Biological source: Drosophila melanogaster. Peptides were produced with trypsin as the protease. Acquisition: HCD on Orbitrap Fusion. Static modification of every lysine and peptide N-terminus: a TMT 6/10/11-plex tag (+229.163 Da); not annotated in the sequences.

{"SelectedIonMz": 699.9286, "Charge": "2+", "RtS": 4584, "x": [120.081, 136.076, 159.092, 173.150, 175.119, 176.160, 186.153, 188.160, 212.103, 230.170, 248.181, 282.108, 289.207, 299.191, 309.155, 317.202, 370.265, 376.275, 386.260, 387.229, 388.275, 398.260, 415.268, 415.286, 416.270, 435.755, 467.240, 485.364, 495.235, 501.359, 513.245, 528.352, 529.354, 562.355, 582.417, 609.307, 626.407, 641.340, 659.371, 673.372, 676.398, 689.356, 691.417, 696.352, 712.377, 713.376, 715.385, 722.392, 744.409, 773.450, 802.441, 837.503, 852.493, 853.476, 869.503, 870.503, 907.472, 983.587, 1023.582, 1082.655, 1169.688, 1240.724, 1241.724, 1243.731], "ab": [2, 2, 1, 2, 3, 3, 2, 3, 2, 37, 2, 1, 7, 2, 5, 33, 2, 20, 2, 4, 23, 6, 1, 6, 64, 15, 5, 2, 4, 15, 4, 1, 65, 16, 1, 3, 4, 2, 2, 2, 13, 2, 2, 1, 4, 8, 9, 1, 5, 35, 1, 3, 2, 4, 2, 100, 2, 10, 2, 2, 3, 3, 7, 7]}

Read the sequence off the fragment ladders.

Precursor m/z = 699.9286, charge = 2+, neutral mass = 1397.843 Da.

y ladder, starting at 19.018 for water plus a proton, read from the C-terminus:
y1 376.275: +357.257 = K(+229.16)
y2 562.355: +186.080 = W
y3 676.398: +114.043 = N
y4 773.450: +97.052 = P
y5 870.503: +97.053 = P
y6 983.587: +113.084 = L/I
y7 1082.655: +99.068 = V
Interval from the last y ion to the full peptide (MH+): 316.19 = S with the terminal +229.16

b ions: N-terminus first, starting mass one proton (1.007):
b1 317.202: +316.195 = S with the terminal +229.16
b2 416.270: +99.068 = V
b3 529.354: +113.084 = L/I
b4 626.407: +97.053 = P
b6 837.503: +211.096 = a gap that may be N + P (this step gives no order)
b7 1023.582: +186.079 = W
The whole peptide (MH+ - H2O) lies 357.26 above the last b ion, matching K(+229.16)

This spectrum was matched to SVLPPNWK, which has a computed mass of 1397.844 Da. The mass differences alone cannot distinguish L from I.

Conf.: 99%
Ions assigned: imm(W) = 159.092; int PN = 212.103; whole tag = 230.170; a1 = 289.207; int PPN = 309.155; b1 = 317.202; y1 = 376.275; y4²⁺ = 387.229; a2 = 388.275; b2-H2O = 398.260; b2 = 416.270; y5²⁺ = 435.755; int PPNW = 495.235; a3 = 501.359; b3 = 529.354; y2 = 562.355; b4 = 626.407; y3-NH3 = 659.371; y3 = 676.398; precursor-NH3²⁺ = 691.417; y4 = 773.450; b6 = 837.503; y5-NH3 = 853.476; y5 = 870.503; y6 = 983.587; b7 = 1023.582; y7 = 1082.655